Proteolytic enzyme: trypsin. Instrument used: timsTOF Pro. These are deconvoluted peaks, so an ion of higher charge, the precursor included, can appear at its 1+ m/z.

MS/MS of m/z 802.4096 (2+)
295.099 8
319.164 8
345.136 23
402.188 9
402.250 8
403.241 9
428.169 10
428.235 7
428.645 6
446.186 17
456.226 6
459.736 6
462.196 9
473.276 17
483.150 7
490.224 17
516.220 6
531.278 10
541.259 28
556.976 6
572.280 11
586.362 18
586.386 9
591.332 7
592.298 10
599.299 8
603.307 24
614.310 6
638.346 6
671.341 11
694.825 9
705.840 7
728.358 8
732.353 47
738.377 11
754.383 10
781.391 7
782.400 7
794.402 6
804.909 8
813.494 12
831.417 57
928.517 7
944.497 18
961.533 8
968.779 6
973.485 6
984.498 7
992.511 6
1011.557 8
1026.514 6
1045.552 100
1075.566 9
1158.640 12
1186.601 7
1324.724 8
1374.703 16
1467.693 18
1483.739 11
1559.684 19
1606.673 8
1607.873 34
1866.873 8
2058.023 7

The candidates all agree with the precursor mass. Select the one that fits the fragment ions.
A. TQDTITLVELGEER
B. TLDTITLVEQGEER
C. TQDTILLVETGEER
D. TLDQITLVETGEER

Answer: A, TQDTITLVELGEER. The matched b and y ions number 10 for A, 1 for B, 6 for C and 1 for D.

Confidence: confident
Labelled peaks: 490.224 y4; 603.307 y5; 732.353 y6; 831.417 y7; 944.497 y8; 1045.552 y9; 1158.640 y10; 1374.703 y12; 345.136 b3; 446.186 b4; 428.169 b4-H2O; 541.259 b5-H2O; 984.498 b9-NH3